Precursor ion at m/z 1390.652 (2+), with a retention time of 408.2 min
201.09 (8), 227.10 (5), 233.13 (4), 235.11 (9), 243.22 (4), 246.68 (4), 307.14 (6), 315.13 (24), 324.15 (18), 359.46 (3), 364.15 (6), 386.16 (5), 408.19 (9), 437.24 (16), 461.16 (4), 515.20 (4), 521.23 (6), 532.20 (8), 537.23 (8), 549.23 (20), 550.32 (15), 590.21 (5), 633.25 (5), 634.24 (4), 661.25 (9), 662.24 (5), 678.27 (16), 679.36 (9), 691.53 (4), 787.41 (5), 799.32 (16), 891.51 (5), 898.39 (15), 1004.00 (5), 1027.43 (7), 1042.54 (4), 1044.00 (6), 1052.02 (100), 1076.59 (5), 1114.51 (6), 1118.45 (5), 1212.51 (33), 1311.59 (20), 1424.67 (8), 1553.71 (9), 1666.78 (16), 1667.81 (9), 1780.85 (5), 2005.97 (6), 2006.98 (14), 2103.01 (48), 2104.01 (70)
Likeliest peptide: YAENAEPPEIIELVNAEVFDETC(cam)K
Match confidence: confident
Modified residues: carbamidomethylation on C23
Calculated mass: 2779.2898 Da
Backbone bonds with an ion: 16 of 23
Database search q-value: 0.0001
Precursor neutral mass: 2779.289 Da
Peak labels: 201.09: AE internal, 227.10: EP internal, 235.11: b2, 307.14: y2, 315.13: AEN internal, 324.15: EPP internal, 364.15: b3, 386.16: AENA internal, 408.19: y3, 437.24: PPEI internal, 461.16: b4-NH3, 532.20: b5-NH3, 537.23: y4, 549.23: b5, 550.32: PPEII internal, 634.24: y5-H2O, 661.25: b6-NH3, 678.27: b6, 679.36: PPEIIE internal, 799.32: y6, 898.39: y7, 1027.43: y8, 1052.02: y18++, 1114.51: b10, 1212.51: y10, 1311.59: y11, 1424.67: y12, 1553.71: y13, 1666.78: y14, 2005.97: y17, 2006.98: y17 13C, 2103.01: y18, 2104.01: y18 13C

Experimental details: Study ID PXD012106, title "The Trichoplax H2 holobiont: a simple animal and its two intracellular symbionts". Organism(s): Trichoplax sp. H2. Conditions of this sample: material: whole animals. The protein sample was treated with trypsin for digestion. Recorded with HCD fragmentation (instrument: Q Exactive).